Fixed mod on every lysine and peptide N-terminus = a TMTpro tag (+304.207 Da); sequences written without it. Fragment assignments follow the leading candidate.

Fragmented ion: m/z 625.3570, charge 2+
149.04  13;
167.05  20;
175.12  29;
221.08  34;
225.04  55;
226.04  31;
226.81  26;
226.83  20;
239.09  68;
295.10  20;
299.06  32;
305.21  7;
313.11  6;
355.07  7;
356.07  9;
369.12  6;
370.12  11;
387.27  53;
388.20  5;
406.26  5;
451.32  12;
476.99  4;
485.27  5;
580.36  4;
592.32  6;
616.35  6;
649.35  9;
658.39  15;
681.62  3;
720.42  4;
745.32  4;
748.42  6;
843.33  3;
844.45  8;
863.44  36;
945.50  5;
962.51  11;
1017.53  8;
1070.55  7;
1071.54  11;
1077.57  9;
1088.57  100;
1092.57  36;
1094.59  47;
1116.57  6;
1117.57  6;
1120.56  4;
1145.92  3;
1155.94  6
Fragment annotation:
175.12: y1
387.27: y3
658.39: y6
844.45: y8
406.26: b1
592.32: b3
649.35: b4
748.42: b5
863.44: b6
962.51: b7
485.27: y4-NH3
720.42: a5
616.35: p-H2O(2+)
305.21: whole tag
Putative peptide: TGEGVDVLR
Estimated confidence: very high
Mods: only the fixed ones | Calculated mass: 1248.6999 Da | Mass error: -0.3 ppm | Bonds covered: 7 of 8 | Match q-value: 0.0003 | Residues the ladder does not order: G2-E3

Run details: Proteins were digested with trypsin. Tandem mass spectra were obtained on Orbitrap Fusion Lumos.